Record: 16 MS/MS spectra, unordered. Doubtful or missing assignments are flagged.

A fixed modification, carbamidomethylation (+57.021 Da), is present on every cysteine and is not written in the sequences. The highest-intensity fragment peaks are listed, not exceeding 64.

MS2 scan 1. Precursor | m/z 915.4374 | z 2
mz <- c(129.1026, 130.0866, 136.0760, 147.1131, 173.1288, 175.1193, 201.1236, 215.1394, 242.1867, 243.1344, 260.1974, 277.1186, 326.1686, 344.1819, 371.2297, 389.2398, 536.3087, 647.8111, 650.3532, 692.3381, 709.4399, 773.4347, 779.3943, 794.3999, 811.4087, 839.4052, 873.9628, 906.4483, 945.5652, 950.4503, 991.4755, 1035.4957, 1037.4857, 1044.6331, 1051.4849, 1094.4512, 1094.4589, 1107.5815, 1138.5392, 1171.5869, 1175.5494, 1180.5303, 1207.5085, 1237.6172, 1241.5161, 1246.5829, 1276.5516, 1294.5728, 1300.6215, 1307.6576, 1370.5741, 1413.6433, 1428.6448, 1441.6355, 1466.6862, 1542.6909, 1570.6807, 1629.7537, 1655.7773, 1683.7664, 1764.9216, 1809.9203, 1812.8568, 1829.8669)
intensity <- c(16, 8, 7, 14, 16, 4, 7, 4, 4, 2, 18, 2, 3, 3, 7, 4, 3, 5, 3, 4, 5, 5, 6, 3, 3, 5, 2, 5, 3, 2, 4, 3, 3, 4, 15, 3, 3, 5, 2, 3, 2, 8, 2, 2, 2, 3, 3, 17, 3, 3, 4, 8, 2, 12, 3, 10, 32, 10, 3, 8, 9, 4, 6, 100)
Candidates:
* SIYGDRFPDENFELK | confident, 99%
Theoretical neutral mass: 1828.8632 Da
Cleavages seen: 10 of 14
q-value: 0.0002
Residues whose order the peaks leave open: S1-I2, G4-R6, P8-D9
Ions assigned: 129.10 -> y1-H2O | 130.09 -> y1-NH3 | 136.08 -> immonium Y | 147.11 -> y1 | 173.13 -> a2 | 201.12 -> b2 | 215.14 -> EL-CO internal | 242.19 -> y2-H2O | 243.13 -> EL internal | 260.20 -> y2 | 277.12 -> FE internal | 371.23 -> y3-H2O | 389.24 -> y3 | 536.31 -> y4 | 650.35 -> y5 | 692.34 -> b6 | 779.39 -> y6 | 811.41 -> a7 | 839.41 -> b7 | 991.48 -> y8 | 1051.48 -> b9 | 1138.54 -> y9 | 1180.53 -> b10 | 1276.55 -> b11-H2O | 1294.57 -> b11 | 1413.64 -> a12 | 1441.64 -> b12 | 1466.69 -> y12 | 1542.69 -> a13 | 1570.68 -> b13 | 1629.75 -> y13 | 1655.78 -> a14 | 1683.77 -> b14 | 1829.87 -> parent

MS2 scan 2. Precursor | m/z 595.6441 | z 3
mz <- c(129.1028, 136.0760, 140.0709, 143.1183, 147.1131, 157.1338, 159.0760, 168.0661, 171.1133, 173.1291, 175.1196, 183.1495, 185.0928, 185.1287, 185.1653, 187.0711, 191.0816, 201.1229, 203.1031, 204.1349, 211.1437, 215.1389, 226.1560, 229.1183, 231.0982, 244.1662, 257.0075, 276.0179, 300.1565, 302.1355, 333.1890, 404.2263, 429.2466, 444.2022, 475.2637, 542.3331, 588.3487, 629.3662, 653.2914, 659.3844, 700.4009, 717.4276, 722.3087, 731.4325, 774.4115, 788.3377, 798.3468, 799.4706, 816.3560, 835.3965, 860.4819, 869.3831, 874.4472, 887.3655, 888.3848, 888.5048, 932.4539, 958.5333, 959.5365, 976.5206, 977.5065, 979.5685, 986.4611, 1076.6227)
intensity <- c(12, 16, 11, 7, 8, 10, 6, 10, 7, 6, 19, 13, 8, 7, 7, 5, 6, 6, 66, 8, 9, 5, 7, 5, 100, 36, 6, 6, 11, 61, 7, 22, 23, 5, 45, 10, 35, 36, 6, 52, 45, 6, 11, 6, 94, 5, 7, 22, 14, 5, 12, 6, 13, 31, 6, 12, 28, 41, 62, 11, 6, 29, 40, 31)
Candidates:
* VEHEGTYAVVASLGGAPK | confident, 99%
Theoretical neutral mass: 1783.9105 Da
Cleavages seen: 11 of 17
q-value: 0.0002
Residues whose order the peaks leave open: V1-E2, H3-T6, G14-A16
Ions assigned: 129.10 -> y1-H2O | 136.08 -> immonium Y | 147.11 -> y1 | 201.12 -> a2 | 226.16 -> y2-H2O | 229.12 -> b2 | 244.17 -> y2 | 429.25 -> y5 | 444.20 -> b8²⁺ | 542.33 -> y6 | 629.37 -> y7 | 653.29 -> b6 | 700.40 -> y8 | 798.35 -> b7-H2O | 799.47 -> y9 | 816.36 -> b7 | 869.38 -> b8-H2O | 986.46 -> b9

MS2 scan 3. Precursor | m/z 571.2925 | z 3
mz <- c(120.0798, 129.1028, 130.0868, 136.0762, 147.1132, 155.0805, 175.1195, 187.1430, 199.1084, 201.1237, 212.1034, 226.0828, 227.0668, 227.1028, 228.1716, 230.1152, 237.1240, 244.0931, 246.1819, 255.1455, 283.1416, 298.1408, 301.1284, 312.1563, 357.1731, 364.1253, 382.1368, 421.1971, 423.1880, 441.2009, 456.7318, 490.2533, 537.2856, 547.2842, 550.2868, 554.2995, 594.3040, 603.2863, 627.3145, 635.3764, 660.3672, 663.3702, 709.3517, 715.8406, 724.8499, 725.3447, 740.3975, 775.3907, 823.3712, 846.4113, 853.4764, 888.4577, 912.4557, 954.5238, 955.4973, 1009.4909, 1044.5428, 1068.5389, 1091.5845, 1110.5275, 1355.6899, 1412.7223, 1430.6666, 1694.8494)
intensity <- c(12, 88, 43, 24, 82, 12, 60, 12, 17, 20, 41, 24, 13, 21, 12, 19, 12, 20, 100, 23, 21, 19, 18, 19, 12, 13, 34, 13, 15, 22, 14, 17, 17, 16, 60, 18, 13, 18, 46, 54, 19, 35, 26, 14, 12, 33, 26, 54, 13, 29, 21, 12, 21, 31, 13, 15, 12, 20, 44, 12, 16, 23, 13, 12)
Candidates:
* QDITYHTLLHEDVK | confident, 99%
Theoretical neutral mass: 1710.8577 Da
Cleavages seen: 10 of 13
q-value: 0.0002
Residues whose order the peaks leave open: Q1-D2, T4-Y5, E11-D12
Ions assigned: 129.10 -> y1-H2O | 130.09 -> y1-NH3 | 136.08 -> immonium Y | 147.11 -> y1 | 226.08 -> b2-H2O | 227.07 -> b2-NH3 | 228.17 -> y2-H2O | 244.09 -> b2 | 246.18 -> y2 | 357.17 -> b3 | 364.13 -> HED-H2O internal | 382.14 -> HED internal | 421.20 -> b7-H2O²⁺ | 441.20 -> b4-NH3 | 490.25 -> y4 | 537.29 -> y9-H2O²⁺ | 603.29 -> b5-H2O | 627.31 -> y5 | 724.85 -> b12-H2O²⁺ | 725.34 -> b12-NH3²⁺ | 740.40 -> y6 | 853.48 -> y7 | 954.52 -> y8 | 1068.54 -> b9-NH3 | 1091.58 -> y9 | 1355.69 -> y11

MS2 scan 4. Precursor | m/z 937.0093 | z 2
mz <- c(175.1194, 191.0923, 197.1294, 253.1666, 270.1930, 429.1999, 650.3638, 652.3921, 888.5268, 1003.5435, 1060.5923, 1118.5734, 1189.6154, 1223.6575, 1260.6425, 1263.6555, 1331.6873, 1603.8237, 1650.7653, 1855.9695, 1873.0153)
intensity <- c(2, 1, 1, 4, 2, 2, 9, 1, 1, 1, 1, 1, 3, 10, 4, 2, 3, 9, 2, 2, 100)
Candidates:
* LRPPADYPGQPAPPLAGR | fairly confident, 90%
Theoretical neutral mass: 1872.0006 Da
Cleavages seen: 5 of 17
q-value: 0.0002
Residues whose order the peaks leave open: L1-R2, P3-D6, P8-A12, P13-G17
Ions assigned: 175.12 -> y1 | 253.17 -> b2-NH3 | 270.19 -> b2 | 650.36 -> b6 | 1060.59 -> y11 | 1223.66 -> y12 | 1263.66 -> b12 | 1603.82 -> y16 | 1873.02 -> parent

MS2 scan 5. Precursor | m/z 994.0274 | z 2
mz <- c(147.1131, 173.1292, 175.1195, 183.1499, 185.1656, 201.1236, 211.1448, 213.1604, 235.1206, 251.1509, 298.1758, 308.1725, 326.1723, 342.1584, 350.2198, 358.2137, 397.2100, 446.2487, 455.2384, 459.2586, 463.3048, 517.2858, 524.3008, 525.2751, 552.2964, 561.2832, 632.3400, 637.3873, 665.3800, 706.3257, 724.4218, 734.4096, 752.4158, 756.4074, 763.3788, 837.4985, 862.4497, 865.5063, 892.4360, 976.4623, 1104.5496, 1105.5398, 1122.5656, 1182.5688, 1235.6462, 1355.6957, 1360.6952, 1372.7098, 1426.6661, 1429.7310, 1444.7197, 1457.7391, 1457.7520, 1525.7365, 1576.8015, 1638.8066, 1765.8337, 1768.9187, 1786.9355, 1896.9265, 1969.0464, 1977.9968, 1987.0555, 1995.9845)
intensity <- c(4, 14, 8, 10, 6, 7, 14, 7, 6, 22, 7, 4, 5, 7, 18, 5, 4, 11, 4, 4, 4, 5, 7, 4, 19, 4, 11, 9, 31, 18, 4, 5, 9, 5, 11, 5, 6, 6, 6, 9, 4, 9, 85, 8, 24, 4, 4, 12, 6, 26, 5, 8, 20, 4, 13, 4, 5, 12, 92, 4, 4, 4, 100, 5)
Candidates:
* SIPLFGHLPYVMGEGNKK | confident, 99%
Theoretical neutral mass: 1986.0397 Da
Cleavages seen: 11 of 17
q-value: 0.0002
Residues whose order the peaks leave open: S1-I2, P9-Y10, G13-K17
Ions assigned: 147.11 -> y1 | 173.13 -> a2 | 183.15 -> IP-CO internal | 201.12 -> b2 | 211.14 -> IP internal | 251.15 -> HL internal | 298.18 -> b3 | 308.17 -> GHL internal | 342.16 -> FGH internal | 358.21 -> PLF internal | 455.24 -> LFGH internal | 552.30 -> PLFGH internal | 632.34 -> y6 | 665.38 -> PLFGHL internal | 724.42 -> a7 | 734.41 -> b7-H2O | 752.42 -> b7 | 763.38 -> y7 | 862.45 -> y8 | 1104.55 -> y10-H2O | 1105.54 -> y10-NH3 | 1122.57 -> y10 | 1235.65 -> y11 | 1372.71 -> y12 | 1429.73 -> y13 | 1576.80 -> y14 | 1768.92 -> y16-H2O | 1786.94 -> y16 | 1987.06 -> parent

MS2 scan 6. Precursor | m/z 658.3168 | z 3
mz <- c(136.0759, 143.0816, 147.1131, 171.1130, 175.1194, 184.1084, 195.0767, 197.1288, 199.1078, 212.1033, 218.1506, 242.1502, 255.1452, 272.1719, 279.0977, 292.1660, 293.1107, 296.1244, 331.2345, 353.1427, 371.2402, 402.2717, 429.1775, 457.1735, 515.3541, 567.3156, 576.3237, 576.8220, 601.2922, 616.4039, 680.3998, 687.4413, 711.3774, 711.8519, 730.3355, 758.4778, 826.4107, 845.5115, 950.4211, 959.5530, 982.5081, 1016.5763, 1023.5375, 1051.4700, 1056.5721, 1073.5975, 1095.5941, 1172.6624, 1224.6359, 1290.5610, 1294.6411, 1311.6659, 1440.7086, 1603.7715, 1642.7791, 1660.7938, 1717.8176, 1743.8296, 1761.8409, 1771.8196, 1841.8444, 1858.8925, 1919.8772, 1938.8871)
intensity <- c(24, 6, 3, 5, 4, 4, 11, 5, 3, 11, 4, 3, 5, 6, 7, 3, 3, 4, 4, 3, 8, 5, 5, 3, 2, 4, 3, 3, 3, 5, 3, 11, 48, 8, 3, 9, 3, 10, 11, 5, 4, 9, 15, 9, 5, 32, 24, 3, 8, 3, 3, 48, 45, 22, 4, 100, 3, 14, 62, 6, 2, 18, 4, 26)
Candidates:
* NPTGYESELRDPNEVPR | confident, 99%
Theoretical neutral mass: 1971.9286 Da
Cleavages seen: 14 of 16
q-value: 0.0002
Residues whose order the peaks leave open: P12-E14
Ions assigned: 136.08 -> immonium Y | 171.11 -> PT-CO internal | 175.12 -> y1 | 184.11 -> a2 | 195.08 -> b2-NH3 | 197.13 -> VP internal | 199.11 -> PT internal | 212.10 -> b2 | 255.15 -> y2-NH3 | 272.17 -> y2 | 296.12 -> b3-NH3 | 353.14 -> b4-NH3 | 371.24 -> y3 | 711.38 -> y6 | 711.85 -> y12-H2O²⁺ | 826.41 -> y7 | 982.51 -> y8 | 1095.59 -> y9 | 1224.64 -> y10 | 1294.64 -> y11-NH3 | 1311.67 -> y11 | 1440.71 -> y12 | 1603.77 -> y13 | 1642.78 -> y14-H2O | 1660.79 -> y14 | 1743.83 -> y15-H2O | 1761.84 -> y15 | 1858.89 -> y16

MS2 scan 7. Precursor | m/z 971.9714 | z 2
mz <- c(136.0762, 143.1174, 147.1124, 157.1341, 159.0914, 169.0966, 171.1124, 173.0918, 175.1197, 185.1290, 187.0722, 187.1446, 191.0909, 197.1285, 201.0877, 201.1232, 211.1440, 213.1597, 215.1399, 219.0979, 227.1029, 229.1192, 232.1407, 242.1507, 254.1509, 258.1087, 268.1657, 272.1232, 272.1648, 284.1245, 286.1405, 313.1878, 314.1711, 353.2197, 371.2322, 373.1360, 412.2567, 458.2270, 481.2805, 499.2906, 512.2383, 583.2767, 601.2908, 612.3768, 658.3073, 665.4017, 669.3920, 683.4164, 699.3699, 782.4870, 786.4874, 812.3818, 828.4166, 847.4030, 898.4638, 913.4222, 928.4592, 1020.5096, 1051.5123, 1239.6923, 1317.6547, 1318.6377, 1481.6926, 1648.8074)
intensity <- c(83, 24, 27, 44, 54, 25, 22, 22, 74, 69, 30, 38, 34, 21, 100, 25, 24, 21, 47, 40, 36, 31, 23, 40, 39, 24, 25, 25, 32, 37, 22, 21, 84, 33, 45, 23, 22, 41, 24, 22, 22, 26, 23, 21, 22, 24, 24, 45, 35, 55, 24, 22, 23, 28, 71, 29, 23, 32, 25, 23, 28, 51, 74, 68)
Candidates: unknown

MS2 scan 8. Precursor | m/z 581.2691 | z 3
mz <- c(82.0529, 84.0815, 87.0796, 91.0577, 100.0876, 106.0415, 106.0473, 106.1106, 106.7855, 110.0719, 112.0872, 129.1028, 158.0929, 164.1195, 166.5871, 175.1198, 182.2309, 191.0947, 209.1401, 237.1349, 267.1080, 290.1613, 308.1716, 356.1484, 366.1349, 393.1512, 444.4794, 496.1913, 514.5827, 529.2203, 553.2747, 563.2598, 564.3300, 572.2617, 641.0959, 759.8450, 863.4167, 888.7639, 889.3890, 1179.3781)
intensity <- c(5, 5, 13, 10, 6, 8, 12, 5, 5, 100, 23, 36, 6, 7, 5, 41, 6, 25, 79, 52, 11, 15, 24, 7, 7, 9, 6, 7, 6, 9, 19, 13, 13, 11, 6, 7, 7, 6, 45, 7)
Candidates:
* MTVNEDSFTNWKNR | tentative, 40%
Ions assigned: 84.08 -> immonium K-NH3 | 112.09 -> immonium R-NH3 | 158.09 -> y1-NH3 | 175.12 -> y1

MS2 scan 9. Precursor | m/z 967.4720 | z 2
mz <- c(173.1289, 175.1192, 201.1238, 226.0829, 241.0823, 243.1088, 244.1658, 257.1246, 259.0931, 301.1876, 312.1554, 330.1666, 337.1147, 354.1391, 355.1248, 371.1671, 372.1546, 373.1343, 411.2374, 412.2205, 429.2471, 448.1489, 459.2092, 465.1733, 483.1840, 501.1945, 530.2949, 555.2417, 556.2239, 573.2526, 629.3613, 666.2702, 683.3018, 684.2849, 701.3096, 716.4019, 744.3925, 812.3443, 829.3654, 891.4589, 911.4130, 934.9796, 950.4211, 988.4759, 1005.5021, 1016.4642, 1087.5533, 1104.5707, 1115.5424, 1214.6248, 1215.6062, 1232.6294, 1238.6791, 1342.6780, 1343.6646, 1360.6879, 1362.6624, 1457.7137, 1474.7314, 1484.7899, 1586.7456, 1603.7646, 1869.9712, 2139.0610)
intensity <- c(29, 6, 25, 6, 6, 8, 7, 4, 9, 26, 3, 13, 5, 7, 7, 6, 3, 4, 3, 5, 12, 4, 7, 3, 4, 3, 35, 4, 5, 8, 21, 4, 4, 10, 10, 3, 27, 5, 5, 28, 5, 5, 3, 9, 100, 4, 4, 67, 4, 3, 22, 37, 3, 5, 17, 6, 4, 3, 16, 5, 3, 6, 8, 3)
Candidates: no confident match

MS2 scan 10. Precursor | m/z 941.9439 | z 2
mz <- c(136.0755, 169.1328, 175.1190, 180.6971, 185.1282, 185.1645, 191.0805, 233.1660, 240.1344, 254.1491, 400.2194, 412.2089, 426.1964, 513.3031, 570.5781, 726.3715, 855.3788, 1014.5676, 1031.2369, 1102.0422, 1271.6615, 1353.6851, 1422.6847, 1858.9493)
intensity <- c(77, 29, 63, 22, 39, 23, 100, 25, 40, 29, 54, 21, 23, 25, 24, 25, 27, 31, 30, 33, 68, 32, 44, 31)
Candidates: none found

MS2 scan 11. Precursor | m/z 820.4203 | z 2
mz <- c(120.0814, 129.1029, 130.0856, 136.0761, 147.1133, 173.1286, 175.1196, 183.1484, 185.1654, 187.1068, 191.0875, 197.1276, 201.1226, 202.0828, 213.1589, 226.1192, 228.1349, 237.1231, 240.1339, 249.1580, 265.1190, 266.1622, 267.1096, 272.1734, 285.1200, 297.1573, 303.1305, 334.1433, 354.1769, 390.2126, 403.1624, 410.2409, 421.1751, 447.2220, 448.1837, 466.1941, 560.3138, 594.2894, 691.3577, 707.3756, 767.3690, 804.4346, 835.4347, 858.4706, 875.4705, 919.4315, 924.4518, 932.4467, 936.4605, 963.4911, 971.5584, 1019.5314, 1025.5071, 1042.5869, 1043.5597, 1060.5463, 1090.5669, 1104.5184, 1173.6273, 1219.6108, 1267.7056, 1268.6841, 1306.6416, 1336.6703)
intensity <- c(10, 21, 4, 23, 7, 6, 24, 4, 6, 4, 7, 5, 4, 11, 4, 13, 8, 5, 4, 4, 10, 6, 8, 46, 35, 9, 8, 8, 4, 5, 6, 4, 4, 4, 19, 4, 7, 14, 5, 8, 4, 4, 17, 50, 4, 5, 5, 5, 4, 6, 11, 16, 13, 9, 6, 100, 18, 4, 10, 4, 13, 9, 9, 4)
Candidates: no peptide assigned

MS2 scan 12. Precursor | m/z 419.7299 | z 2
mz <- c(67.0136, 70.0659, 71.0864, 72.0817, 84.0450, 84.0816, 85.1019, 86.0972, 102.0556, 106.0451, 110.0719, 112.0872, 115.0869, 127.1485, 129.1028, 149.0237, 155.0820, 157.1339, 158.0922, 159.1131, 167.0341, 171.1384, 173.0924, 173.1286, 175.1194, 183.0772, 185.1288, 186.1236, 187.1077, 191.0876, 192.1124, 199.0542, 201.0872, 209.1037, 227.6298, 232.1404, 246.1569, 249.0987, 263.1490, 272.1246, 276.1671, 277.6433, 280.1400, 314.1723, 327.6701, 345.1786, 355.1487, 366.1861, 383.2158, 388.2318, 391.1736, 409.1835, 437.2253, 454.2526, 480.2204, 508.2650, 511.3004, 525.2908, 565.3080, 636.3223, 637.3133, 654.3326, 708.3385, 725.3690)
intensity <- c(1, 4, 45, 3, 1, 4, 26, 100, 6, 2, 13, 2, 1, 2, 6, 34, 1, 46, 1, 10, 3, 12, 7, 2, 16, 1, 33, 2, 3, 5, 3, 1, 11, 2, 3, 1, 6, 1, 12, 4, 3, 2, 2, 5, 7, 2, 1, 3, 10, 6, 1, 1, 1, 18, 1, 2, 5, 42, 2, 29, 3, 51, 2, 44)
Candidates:
* LAEAAHAR | confident, 98%
Theoretical neutral mass: 837.4457 Da
Cleavages seen: 7 of 7
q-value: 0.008
Residues whose order the peaks leave open: none
Ions assigned: 84.05 -> immonium E-H2O | 86.10 -> immonium L/I | 102.06 -> immonium E | 110.07 -> immonium H | 112.09 -> immonium R-NH3 | 157.13 -> a2 | 158.09 -> y1-NH3 | 173.09 -> AE-CO internal | 175.12 -> y1 | 183.08 -> AE-H2O internal | 185.13 -> b2 | 201.09 -> AE internal | 209.10 -> AH internal | 227.63 -> y4²⁺ | 246.16 -> y2 | 263.15 -> y5²⁺ | 272.12 -> AEA internal | 280.14 -> AAH internal | 314.17 -> b3 | 327.67 -> y6²⁺ | 366.19 -> y3-NH3 | 383.22 -> y3 | 409.18 -> EAAH internal | 437.23 -> y4-NH3 | 454.25 -> y4 | 508.27 -> y5-NH3 | 525.29 -> y5 | 636.32 -> y6-H2O | 654.33 -> y6 | 708.34 -> y7-NH3 | 725.37 -> y7

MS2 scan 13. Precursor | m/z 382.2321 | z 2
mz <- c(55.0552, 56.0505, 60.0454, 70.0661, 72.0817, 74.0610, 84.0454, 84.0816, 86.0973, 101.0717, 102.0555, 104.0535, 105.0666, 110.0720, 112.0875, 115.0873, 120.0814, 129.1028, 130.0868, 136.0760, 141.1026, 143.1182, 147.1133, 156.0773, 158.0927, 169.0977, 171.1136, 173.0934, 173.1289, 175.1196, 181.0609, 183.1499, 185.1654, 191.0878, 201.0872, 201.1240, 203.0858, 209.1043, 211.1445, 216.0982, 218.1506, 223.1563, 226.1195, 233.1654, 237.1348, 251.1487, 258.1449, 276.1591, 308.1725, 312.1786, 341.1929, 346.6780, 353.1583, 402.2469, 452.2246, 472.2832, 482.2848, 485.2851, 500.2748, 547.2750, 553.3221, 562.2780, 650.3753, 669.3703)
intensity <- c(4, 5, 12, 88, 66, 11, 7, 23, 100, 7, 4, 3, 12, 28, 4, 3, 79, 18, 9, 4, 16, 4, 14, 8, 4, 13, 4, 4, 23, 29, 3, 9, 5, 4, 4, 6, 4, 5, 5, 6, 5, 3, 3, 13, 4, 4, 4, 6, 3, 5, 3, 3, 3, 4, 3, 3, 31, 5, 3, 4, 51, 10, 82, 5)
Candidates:
* LPAGLHR | leaning, 70%
Ions assigned: 70.07 -> immonium P | 86.10 -> immonium L/I | 110.07 -> immonium H | 112.09 -> immonium R-NH3 | 141.10 -> PA-CO internal | 143.12 -> GL-CO internal | 158.09 -> y1-NH3 | 169.10 -> PA internal | 171.11 -> GL internal | 175.12 -> y1 | 183.15 -> a2 | 211.14 -> b2 | 223.16 -> LH-CO internal | 226.12 -> PAG internal | 251.15 -> LH internal | 308.17 -> GLH internal | 312.18 -> y2 | 482.28 -> y4 | 553.32 -> y5 | 650.38 -> y6

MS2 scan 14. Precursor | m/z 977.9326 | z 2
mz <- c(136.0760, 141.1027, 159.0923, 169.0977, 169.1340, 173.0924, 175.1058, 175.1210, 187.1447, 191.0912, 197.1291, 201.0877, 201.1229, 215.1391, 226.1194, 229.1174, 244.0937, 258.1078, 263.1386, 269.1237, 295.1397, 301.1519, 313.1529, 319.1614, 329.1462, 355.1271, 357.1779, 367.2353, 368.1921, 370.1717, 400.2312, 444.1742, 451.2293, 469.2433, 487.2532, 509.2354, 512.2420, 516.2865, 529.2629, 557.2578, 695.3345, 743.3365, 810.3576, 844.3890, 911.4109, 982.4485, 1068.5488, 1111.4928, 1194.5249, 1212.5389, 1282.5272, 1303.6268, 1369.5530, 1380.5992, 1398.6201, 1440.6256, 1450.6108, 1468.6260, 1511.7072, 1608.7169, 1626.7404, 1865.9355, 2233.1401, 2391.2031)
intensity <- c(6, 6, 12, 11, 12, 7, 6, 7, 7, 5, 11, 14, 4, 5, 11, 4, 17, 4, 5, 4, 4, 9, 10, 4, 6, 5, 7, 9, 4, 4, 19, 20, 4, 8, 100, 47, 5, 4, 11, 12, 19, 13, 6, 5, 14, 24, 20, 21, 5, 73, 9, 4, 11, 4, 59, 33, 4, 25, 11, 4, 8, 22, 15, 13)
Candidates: no reliable match

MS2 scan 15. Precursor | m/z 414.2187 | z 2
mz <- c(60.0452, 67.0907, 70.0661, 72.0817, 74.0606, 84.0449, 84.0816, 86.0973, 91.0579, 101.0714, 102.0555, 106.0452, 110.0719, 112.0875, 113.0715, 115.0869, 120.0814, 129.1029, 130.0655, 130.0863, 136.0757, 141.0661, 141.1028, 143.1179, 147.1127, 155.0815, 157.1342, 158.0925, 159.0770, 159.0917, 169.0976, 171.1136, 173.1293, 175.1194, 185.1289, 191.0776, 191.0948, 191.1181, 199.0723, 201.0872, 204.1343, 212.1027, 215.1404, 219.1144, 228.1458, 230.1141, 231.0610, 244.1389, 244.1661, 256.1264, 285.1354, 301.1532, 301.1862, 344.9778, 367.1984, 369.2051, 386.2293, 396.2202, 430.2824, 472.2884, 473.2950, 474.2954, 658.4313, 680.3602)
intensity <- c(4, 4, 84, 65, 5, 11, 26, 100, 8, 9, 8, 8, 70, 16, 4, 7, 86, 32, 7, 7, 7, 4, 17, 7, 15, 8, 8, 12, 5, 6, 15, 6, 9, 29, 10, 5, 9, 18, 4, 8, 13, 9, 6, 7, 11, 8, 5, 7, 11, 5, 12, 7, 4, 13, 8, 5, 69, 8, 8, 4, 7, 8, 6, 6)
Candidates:
* FAELYGK | leaning, 65%
Ions assigned: 84.04 -> immonium E-H2O | 84.08 -> immonium K-NH3 | 86.10 -> immonium L/I | 102.06 -> immonium E | 120.08 -> immonium F | 129.10 -> y1-H2O | 130.09 -> y1-NH3 | 136.08 -> immonium Y | 147.11 -> y1 | 191.12 -> a2 | 204.13 -> y2 | 219.11 -> b2 | 367.20 -> y3 | 680.36 -> y6

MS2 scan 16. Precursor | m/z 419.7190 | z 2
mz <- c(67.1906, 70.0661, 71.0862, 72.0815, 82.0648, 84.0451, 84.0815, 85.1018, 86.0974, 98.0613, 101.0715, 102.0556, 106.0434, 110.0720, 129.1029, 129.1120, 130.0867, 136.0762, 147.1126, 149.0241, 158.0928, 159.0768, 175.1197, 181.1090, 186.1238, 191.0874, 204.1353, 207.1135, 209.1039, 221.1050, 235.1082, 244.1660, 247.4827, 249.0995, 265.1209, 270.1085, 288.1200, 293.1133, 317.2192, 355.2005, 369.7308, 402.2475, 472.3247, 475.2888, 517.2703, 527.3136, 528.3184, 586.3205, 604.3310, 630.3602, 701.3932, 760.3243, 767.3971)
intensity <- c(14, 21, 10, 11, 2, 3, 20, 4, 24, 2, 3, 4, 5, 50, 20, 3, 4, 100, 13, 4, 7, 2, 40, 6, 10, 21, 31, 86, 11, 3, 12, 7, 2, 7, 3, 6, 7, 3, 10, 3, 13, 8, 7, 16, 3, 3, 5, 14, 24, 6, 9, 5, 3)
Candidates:
* AYEGTLGK | fairly confident, 95%
Theoretical neutral mass: 837.4232 Da
Cleavages seen: 6 of 7
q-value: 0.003
Residues whose order the peaks leave open: G4-T5
Ions assigned: 84.05 -> immonium E-H2O | 84.08 -> immonium K-NH3 | 86.10 -> immonium L/I | 102.06 -> immonium E | 129.10 -> y1-H2O | 130.09 -> y1-NH3 | 136.08 -> immonium Y | 147.11 -> y1 | 159.08 -> GT internal | 186.12 -> y2-H2O | 204.14 -> y2 | 207.11 -> a2 | 235.11 -> b2 | 265.12 -> YE-CO internal | 270.11 -> EGT-H2O internal | 288.12 -> EGT internal | 293.11 -> YE internal | 317.22 -> y3 | 475.29 -> y5 | 586.32 -> y6-H2O | 604.33 -> y6 | 767.40 -> y7

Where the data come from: The sample originates from Streptomyces rimosus subsp. rimosus. Digestion was done with trypsin. The instrument used was Q Exactive HF. Note that fragments of known charge are reported as if singly charged.